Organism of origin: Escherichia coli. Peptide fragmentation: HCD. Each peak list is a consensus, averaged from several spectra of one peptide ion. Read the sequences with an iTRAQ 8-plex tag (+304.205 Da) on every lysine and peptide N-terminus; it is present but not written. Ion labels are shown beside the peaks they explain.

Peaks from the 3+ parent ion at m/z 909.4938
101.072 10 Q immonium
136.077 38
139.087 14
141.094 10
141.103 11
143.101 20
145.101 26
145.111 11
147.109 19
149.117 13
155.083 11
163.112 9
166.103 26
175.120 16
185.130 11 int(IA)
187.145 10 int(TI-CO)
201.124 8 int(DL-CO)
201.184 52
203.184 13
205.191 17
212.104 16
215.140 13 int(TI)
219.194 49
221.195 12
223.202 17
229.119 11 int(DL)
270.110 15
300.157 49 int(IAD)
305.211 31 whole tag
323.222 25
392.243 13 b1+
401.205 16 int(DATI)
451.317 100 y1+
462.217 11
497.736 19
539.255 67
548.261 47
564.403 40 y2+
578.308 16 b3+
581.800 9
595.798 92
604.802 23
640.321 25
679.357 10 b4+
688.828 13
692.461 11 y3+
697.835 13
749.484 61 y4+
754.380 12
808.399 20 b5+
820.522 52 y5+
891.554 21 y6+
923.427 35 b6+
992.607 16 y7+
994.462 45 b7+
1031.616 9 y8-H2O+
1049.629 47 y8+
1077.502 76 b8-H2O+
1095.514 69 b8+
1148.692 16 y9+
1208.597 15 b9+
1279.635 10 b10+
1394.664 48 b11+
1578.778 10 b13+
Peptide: SGETEDATIADLAVGTAAGQIK
Assignment confidence: firm, 99%
Mods: only the fixed ones | Formula: C102[13C]14H196N30[15N]2O42 | Monoisotopic mass: 2725.4595 Da | Explained intensity: 54% | Backbone bonds with an ion: 19 of 21 | Protein's organism: Escherichia coli | Order not shown by the fragments: G2-E3, L12-A13